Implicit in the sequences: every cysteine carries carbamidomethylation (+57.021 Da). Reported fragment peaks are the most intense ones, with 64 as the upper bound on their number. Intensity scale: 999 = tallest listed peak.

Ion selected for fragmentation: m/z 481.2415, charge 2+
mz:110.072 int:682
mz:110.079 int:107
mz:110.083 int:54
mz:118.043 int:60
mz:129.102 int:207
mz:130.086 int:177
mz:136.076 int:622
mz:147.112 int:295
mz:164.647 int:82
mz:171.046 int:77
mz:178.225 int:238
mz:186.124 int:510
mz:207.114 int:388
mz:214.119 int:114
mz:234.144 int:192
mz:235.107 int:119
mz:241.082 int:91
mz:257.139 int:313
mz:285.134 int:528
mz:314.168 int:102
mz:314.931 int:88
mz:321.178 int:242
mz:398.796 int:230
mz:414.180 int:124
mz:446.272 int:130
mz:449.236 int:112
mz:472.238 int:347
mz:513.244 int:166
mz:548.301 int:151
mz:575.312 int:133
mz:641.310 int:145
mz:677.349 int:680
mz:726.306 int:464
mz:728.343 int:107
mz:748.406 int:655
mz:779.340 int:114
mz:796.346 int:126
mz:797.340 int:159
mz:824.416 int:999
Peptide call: HFEVQSSK (very strong)
Precursor mass error: +2.0 ppm; Bonds covered: 7 of 7; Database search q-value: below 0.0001; Observed mass: 960.468 Da; Order taken from the database: none
Peak labels:
- 147.112: y1
- 234.144: y2
- 321.178: y3
- 449.236: y4
- 548.301: y5
- 677.349: y6
- 824.416: y7
- 285.134: b2
- 414.180: b3
- 513.244: b4
- 641.310: b5
- 728.343: b6
- 129.102: y1-H2O
- 130.086: y1-NH3
- 257.139: a2
- 472.238: p-H2O²⁺
- 110.072: immonium H

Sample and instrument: Enzymatic digestion was performed using trypsin. Data were collected with HCD fragmentation on Orbitrap Fusion Lumos.